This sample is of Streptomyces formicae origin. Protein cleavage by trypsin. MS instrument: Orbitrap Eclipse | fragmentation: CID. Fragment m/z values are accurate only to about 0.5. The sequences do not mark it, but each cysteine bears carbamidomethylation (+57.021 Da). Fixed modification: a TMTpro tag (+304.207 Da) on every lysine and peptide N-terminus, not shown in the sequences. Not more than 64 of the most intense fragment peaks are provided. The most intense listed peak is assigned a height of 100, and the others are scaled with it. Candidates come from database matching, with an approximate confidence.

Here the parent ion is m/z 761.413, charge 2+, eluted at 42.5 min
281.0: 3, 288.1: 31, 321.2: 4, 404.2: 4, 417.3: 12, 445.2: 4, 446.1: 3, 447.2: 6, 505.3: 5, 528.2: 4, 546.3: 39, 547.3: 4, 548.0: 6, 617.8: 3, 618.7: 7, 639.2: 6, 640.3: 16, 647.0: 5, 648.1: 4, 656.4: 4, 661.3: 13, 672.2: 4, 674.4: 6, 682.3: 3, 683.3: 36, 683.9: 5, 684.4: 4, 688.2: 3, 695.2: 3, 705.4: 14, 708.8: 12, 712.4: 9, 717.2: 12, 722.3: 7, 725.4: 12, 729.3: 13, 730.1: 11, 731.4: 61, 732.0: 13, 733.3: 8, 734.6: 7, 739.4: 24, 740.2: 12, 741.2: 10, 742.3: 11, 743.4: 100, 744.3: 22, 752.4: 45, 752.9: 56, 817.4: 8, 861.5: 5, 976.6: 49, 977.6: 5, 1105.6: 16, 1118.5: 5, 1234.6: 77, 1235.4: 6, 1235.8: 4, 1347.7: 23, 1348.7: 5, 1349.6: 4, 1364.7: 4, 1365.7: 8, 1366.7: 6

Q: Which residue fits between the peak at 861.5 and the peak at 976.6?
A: Gap 115.1: aspartate (D), residue mass 115.0.

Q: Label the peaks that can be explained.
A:
1234.6: b8
752.9: parent-H2O++
976.6: b6
546.3: y4
288.1: y2
1347.7: b9
1105.6: b7
705.4: b4
661.3: y5
417.3: y3
817.4: y6
1235.4: b8 iso1
861.5: b5
977.6: b6 iso1
1118.5: y9
1348.7: b9 iso1
505.3: b2
404.2: b1
547.3: y4 iso1

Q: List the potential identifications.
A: VTAERDEELR (very strong, 99%)

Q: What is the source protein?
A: Xaa-Pro aminopeptidase (J4032_36150, A0ABY3X298), residues 200 to 209 (shared; other genes: 1).

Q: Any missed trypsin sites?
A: The sequence shows 1: after R5.

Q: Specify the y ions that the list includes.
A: y2, y3, y4, y5, y6 and y9.